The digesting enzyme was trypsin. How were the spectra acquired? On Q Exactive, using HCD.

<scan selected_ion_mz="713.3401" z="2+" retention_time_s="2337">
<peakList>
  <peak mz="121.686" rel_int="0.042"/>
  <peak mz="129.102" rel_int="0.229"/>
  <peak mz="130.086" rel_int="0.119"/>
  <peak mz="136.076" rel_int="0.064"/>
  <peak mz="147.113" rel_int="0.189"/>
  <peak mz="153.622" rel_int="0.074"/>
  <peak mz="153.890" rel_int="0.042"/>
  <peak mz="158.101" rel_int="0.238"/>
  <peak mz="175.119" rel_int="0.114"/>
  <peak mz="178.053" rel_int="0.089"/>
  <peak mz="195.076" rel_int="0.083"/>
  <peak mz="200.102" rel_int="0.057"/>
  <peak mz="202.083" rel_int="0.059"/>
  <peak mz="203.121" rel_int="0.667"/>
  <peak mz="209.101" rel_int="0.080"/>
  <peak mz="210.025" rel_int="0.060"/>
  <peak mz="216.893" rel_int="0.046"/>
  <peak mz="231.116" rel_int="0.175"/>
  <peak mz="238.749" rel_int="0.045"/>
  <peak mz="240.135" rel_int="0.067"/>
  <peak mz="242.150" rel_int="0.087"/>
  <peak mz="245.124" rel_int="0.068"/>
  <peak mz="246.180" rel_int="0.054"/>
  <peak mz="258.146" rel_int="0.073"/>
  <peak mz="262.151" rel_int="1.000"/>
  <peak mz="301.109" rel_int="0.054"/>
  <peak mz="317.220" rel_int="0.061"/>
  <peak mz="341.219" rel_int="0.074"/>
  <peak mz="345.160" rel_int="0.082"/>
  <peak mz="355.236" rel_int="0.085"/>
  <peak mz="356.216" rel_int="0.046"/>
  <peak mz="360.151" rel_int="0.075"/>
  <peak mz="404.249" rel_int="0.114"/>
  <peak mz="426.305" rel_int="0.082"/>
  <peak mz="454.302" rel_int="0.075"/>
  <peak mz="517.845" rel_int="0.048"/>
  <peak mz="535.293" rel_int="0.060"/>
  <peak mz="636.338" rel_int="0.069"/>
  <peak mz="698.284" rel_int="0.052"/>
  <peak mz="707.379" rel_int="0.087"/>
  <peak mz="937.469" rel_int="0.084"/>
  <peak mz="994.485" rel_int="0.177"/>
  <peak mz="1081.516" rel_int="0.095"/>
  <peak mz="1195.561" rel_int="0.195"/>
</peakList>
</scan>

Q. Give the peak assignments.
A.
147.11	y1 +K
246.18	y2 +V
317.22	y3 +A
404.25	y4 +S
535.29	y5 +M
636.34	y6 +T
707.38	y7 +A
937.47	y9 +TE
994.49	y10 +G
1081.52	y11 +S
1195.56	y12 +N
231.12	b2 +MV
345.16	b3 +N
129.10	y1-H2O
130.09	y1-NH3
203.12	a2
202.08	int(NS)
240.14	int(SAV-H2O)
258.15	int(SAV)
360.15	int(NSGT)

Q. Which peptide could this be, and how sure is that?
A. {"MVNSGTEATMSAVK": "99%"}

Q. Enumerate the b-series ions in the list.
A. b2 and b3.

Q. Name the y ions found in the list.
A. y1, y2, y3, y4, y5, y6, y7, y9, y10, y11 and y12.

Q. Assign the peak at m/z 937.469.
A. The m/z 937.469 peak is y9, meaning the last 9 residues (TEATMSAVK), charge 1+.